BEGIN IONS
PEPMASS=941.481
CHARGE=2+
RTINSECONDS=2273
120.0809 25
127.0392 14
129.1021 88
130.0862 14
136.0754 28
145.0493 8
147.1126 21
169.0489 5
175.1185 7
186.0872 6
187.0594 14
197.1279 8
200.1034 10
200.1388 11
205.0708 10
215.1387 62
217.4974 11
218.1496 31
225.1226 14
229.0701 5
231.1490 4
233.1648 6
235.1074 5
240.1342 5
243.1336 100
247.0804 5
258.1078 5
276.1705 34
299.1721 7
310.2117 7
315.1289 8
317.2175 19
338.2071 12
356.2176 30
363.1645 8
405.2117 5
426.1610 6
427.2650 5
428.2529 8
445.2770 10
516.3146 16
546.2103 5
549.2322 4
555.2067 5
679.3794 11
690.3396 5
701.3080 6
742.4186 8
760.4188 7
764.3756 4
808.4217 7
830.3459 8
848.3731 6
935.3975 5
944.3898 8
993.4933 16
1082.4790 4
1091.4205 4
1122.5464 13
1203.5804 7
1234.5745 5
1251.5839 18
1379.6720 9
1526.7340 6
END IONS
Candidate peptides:
- ELIFKEEGQEYAQVAK 99%
Modifications: none | Chemical formula: C85H132N20O28 | Theoretical neutral mass: 1880.9520 Da | Measured neutral mass: 1880.947 Da
Interpreted peaks:
243.13 → b(2)
129.10 → y(1)-18
215.14 → a(2)
276.17 → int(FK)
218.15 → y(2)
356.22 → b(3)
136.08 → imm(Y)
120.08 → imm(F)
147.11 → y(1)
317.22 → y(3)
1251.58 → y(11)
516.31 → y(5)
993.49 → y(9)
130.09 → y(1)-17
225.12 → b(2)-18
1122.55 → y(10)
338.21 → b(3)-18
679.38 → y(6)
200.14 → y(2)-18
200.10 → int(AQ)
445.28 → y(4)
1379.67 → y(12)
742.42 → b(6)-18
363.16 → int(YAQ)
428.25 → y(4)-17
315.13 → int(EGQ)
299.17 → int(AQV)
760.42 → b(6)
1203.58 → b(10)
808.42 → y(7)
1526.73 → y(13)
186.09 → int(GQ)
405.21 → int(FKE)
1234.57 → y(11)-17
690.34 → y(12)^2
258.11 → int(QE)
427.27 → y(4)-18
235.11 → int(YA)

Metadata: Cleavage enzyme: trypsin. Acquired on Q Exactive with HCD.